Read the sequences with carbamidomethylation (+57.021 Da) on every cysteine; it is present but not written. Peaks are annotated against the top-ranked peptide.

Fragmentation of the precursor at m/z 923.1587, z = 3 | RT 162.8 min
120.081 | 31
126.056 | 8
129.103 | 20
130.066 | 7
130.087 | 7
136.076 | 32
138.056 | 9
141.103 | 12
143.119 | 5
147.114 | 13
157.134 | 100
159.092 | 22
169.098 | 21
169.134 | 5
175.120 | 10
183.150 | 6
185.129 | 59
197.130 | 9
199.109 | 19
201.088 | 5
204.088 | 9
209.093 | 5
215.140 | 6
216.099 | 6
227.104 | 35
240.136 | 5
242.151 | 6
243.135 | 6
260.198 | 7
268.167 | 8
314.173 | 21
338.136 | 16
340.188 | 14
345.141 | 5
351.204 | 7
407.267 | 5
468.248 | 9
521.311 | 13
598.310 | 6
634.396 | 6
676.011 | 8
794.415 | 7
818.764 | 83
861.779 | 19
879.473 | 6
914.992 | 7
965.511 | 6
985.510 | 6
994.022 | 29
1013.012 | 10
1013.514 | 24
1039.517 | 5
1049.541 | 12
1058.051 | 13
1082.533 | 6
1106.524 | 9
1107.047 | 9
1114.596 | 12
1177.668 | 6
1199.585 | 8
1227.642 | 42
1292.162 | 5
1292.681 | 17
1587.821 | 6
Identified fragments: 147.114 (y1), 260.198 (y2), 407.267 (y3), 521.311 (y4), 634.396 (y5), 1177.668 (y11), 1292.681 (y12), 1587.821 (y15), 794.415 (y15^2), 879.473 (y17^2), 914.992 (y18^2), 965.511 (y19^2), 994.022 (y20^2), 1058.051 (y21^2), 1114.596 (y22^2), 1227.642 (y24^2), 818.764 (y24^3), 1292.162 (y25^2), 861.779 (y25^3), 185.129 (b2), 314.173 (b3), 129.103 (y1-H2O), 130.087 (y1-NH3), 985.510 (y20-NH3^2), 1049.541 (y21-NH3^2), 157.134 (a2), 199.109 (internal EP-CO), 209.093 (internal EP-H2O), 215.140 (internal IE-CO), 216.099 (internal TN), 227.104 (internal EP), 242.151 (internal LQ), 243.135 (internal IE), 340.188 (internal IEP), 468.248 (internal PELQ), 120.081 (imm F)
Peptide matches:
* AIEPELQGTAAVTGHDASTNGLINFLK (confident, 99%)
Mods: none; Molecular formula: C121H195N33O41; Theoretical neutral mass: 2766.4188 Da; Matched intensity: 70%; Bond coverage: 16 of 26; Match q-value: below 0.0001; Protein match: Glucose-6-phosphate isomerase (778462, Q2F5I6); Observed mass: 2766.454 Da; Stretches of unproven order: A1-I2, P4-E5, A11-V12, T13-H15, A17-L22

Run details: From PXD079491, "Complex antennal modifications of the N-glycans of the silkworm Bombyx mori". The sample was sourced from Bombyx mori. The sample: extract: HILIC glycopeptide enrichment, trypsin in-solution digest. Protein cleavage by trypsin. The instrument in this experiment was Q Exactive HF; ions were fragmented by HCD.